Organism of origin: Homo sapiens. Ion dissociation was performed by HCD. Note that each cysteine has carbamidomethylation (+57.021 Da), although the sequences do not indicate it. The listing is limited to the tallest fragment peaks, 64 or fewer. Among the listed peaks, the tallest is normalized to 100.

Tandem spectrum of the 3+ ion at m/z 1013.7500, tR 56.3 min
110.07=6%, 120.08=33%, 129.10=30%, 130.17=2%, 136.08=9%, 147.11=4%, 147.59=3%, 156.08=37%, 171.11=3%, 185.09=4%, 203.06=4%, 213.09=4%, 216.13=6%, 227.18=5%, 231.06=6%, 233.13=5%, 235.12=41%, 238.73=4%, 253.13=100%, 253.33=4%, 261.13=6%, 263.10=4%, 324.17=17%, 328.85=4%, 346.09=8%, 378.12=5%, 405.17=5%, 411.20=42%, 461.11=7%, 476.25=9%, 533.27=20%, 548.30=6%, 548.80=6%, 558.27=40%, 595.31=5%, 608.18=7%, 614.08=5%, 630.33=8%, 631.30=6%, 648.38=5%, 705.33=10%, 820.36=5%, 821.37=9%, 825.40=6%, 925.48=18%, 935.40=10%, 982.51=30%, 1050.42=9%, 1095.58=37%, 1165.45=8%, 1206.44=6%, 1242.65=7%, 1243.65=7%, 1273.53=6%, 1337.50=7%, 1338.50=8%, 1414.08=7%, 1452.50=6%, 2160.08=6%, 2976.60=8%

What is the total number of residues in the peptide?
28 residues.

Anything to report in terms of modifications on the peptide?
No, none.

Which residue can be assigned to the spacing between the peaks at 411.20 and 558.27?
That is a gap of 147.07, so it matches phenylalanine (F) (residue mass 147.07).

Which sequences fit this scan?
KSPYGPPPTGLFDDDDGDDDDDFFSAPH [very strong, 99%]

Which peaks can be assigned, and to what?
imm. H 110.07
imm. F 120.08
imm. Y 136.08
y1 156.08
GL internal 171.11
SP internal 185.09
DD-CO internal 203.06
b2 216.13
DD internal 231.06
PY-CO internal 233.13
y2-H2O 235.12
y2 253.13
PY internal 261.13
FD internal 263.10
y3 324.17
DDD internal 346.09
y4 411.20
DDDD internal 461.11
b4 476.25
b5 533.27
b11^2 548.30
b11^2 isotope 548.80
y5 558.27
b6 630.33
y6 705.33
y7 820.36
b9 925.48
y8 935.40
b10 982.51
y9 1050.42
b11 1095.58
y10 1165.45
b12 1242.65
b12 isotope 1243.65
y12 1337.50
y12 isotope 1338.50
y13 1452.50